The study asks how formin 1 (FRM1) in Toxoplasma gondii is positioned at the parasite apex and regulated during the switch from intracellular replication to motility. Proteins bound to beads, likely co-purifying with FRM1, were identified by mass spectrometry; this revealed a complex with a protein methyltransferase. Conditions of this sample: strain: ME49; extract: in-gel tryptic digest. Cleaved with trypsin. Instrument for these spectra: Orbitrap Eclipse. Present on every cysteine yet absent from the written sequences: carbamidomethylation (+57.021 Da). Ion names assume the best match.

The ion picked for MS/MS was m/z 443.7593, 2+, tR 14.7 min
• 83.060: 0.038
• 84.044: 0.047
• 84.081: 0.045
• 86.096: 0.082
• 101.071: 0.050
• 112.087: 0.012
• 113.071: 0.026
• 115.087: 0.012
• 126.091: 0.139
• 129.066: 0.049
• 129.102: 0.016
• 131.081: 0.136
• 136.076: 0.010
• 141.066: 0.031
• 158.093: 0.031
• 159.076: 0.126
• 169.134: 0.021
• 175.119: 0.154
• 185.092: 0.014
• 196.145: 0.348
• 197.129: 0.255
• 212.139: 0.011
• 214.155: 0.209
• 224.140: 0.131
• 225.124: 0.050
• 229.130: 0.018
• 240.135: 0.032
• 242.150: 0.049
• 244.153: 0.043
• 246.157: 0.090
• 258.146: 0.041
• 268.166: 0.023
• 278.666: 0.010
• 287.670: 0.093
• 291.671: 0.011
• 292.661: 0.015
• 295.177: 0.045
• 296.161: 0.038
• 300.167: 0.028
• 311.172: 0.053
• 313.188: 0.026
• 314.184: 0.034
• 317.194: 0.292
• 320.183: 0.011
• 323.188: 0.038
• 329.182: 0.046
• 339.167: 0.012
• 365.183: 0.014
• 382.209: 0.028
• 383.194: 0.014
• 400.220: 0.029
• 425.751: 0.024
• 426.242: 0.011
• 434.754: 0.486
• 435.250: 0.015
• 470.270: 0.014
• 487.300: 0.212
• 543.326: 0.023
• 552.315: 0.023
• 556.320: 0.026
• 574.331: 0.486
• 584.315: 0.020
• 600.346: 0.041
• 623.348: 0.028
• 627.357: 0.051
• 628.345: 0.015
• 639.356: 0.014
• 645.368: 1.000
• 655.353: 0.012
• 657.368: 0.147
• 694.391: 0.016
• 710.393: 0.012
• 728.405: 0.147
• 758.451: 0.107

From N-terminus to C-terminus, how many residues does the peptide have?
Residue count: 8.

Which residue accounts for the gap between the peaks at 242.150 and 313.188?
Gap 71.038: alanine (A), residue mass 71.037.

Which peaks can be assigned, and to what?
175.119	y1
574.331	y5
287.670	y5(2+)
645.368	y6
323.188	y6(2+)
758.451	y7
242.150	b2
313.188	b3
158.093	y1-NH3
556.320	y5-H2O
278.666	y5-H2O(2+)
627.357	y6-H2O
628.345	y6-NH3
314.184	y6-H2O(2+)
224.140	b2-H2O
225.124	b2-NH3
295.177	b3-H2O
296.161	b3-NH3
694.391	b7-H2O
101.071	a1
214.155	a2
434.754	precursor-H2O(2+)
435.250	precursor-NH3(2+)
400.220	int(EAAK)
84.044	E-H2O immonium
84.081	K-NH3 immonium
86.096	L/I immonium
112.087	R-NH3 immonium

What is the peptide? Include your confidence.
* QLAEAAKR 0.90
* QLAEAKAR 0.05
The order of two neighbouring residues is in doubt.

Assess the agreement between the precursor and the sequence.
The m/z should be 443.7589 in theory, so the error is +0.9 ppm.

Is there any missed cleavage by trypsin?
Yes; the enzyme missed 1, after K7.

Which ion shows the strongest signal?
The peak at m/z 645.368 is y6: the last 6 residues (AEAAKR), charge 1+.

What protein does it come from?
HECT-type E3 ubiquitin transferase (TGME49_295710, S8GV37), residues 1544 to 1551.